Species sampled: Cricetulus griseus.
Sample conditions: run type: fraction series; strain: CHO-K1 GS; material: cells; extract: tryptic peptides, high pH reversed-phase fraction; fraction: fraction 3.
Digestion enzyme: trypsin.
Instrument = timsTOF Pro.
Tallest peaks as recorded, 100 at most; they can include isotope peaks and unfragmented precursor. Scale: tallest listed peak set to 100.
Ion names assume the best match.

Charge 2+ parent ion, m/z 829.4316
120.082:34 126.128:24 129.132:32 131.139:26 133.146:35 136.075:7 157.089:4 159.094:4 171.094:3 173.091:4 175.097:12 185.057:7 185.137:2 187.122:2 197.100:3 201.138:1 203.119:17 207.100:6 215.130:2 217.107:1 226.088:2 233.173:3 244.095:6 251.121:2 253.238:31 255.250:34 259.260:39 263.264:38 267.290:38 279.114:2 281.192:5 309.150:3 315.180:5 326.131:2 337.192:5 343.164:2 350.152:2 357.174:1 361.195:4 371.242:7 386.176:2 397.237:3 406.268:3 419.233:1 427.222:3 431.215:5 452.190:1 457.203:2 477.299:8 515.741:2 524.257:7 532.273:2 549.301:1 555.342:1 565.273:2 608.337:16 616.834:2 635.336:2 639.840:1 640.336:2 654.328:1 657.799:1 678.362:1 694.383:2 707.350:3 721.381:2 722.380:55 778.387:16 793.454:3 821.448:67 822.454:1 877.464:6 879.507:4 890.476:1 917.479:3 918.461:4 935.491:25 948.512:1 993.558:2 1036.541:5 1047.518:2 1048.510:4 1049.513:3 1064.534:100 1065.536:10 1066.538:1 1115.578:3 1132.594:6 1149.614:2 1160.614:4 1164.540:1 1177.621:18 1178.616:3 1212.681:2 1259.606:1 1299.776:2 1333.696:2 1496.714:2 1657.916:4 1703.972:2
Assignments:
- 477.299: b2
- 608.337: b3
- 722.380: b4
- 821.448: b5
- 935.491: b6
- 1064.534: b7
- 1177.621: b8
- 1164.540: y10-17
- 917.479: b6-18
- 918.461: b6-17
- 694.383: a4
- 793.454: a5
- 1036.541: a7
- 251.121: int FM-28
- 279.114: int FM
- 350.152: int FMA
- 357.174: int NEI
- 457.203: int NVNE
- 120.082: imm F
- 126.128: reporter
- 129.132: reporter
- 131.139: reporter
- 133.146: reporter
- 822.454: b5 iso1
- 1065.536: b7 iso1
- 1066.538: b7 iso2
- 1178.616: b8 iso1
Match: [TMTpro]-TAMNVNEIFMAI
Est. probability: 0.99
PTMs: a TMTpro tag on the N-terminus | Backbone bonds with an ion: 7 of 11 | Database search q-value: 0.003 | Neutral mass: 1656.849 Da | Peptide ends: one end was not made by the enzyme